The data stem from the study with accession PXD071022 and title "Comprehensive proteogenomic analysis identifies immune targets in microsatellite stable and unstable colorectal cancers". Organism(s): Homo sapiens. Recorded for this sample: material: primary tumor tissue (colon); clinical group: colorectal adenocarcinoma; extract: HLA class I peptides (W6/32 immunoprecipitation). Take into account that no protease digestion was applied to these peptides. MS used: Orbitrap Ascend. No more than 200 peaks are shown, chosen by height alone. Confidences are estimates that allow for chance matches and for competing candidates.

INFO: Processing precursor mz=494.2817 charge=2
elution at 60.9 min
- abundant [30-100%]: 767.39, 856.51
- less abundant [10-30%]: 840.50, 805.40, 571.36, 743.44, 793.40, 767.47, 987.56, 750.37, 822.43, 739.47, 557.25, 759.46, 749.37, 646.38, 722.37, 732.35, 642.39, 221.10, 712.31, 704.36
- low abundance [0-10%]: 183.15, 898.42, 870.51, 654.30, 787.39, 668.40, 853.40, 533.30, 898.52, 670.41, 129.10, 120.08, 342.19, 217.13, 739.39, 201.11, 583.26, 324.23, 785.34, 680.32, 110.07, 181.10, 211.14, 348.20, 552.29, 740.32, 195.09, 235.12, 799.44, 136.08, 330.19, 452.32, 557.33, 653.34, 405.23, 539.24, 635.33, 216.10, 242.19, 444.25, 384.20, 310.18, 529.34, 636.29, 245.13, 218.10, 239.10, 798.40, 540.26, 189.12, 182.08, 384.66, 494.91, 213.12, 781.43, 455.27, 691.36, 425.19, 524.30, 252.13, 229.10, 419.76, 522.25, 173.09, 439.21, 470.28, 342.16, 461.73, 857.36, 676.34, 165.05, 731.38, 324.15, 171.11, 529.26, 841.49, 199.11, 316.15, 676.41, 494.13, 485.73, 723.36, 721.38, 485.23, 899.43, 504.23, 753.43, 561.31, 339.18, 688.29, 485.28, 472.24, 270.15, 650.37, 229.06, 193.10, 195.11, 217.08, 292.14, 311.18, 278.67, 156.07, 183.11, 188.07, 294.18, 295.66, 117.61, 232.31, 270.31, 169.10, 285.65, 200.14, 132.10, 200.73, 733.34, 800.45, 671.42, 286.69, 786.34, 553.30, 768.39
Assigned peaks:
| m/z | ion |
|---|---|
| 189.12 | y2 |
| 533.30 | y5 |
| 646.38 | y6 |
| 759.46 | y7 |
| 856.51 | y8 |
| 229.10 | b2 |
| 342.19 | b3 |
| 455.27 | b4 |
| 799.44 | b7 |
| 171.11 | y2-18 |
| 419.76 | y8-18(2+) |
| 781.43 | b7-18 |
| 201.11 | a2 |
| 485.28 | parent-18(2+) |
| 987.56 | parent |
| 800.45 | b7+i |
Proposed peptide: MPLLKSEVA (99%)
Modifications: none
Molecular formula: C44H78N10O13S
Explained intensity: 20%
Cleavages seen: 5 of 8
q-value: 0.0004
Order taken from the database: K5-E7, V8-A9
Probably co-isolated: LPHGFTNMA [z=2] - b2 211.14, y2 221.10, b3 348.20, b4 405.23, b5 552.29, b6 653.34, b7 767.39, b8 898.42